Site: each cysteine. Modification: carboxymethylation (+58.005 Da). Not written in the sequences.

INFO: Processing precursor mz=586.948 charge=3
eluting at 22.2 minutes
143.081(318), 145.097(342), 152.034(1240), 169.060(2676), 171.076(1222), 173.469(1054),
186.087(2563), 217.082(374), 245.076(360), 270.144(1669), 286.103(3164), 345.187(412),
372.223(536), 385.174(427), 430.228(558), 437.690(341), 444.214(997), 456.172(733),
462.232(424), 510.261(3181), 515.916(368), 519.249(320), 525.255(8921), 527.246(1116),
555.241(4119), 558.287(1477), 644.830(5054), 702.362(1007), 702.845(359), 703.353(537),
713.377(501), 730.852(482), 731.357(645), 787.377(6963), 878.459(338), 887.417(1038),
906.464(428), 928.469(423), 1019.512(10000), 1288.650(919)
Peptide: unidentified
Neutral mass: 1757.822 Da

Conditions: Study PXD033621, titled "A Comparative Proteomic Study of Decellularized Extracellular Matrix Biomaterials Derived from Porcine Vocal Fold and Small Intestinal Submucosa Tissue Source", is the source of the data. Species: Sus scrofa. Recorded for this sample: material: small intestinal submucosa; treatment: decellularized (commercial). Digest: trypsin. The instrument used was Orbitrap Fusion.